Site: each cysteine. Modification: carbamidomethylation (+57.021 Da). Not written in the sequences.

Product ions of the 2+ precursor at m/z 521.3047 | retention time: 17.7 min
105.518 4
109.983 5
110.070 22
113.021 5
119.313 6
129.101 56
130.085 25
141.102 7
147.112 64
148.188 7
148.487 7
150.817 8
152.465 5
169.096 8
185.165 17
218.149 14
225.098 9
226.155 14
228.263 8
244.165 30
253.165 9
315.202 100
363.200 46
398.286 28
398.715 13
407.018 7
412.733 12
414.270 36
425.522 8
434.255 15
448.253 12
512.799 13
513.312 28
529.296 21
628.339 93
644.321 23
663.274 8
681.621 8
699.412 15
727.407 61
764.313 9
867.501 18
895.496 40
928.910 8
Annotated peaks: 129.10 = y1-H2O; 130.09 = y1-NH3; 141.10 = internal PA-CO; 147.11 = y1; 169.10 = internal PA; 218.15 = y2; 253.17 = b2-NH3; 315.20 = y3; 398.29 = b3; 412.73 = b7^2; 414.27 = y4; 448.25 = b8^2; 513.31 = b4; 529.30 = y5; 628.34 = b5; 644.32 = y6; 699.41 = a6; 727.41 = b6; 867.50 = a8; 895.50 = b8
Sequences that fit:
1. IRKN[+0.9840]DVPAK, probability 99%
Formula: C45H80N14O14
Monoisotopic mass: 1040.5978 Da
Precursor mass error: -2.9 ppm
Source protein: Aminomethyltransferase (gcvT, A5FGS9)
Precursor neutral mass: 1040.595 Da
Order not shown by the fragments: I1-K3

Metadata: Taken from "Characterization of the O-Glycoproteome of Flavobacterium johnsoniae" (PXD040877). The origin of the sample is Flavobacterium johnsoniae UW101. Recorded for this sample: strain: UW101; extract: SDS-PAGE gel bands, trypsin digest. Proteins were subjected to digestion with trypsin. Data were collected on Orbitrap Fusion Lumos.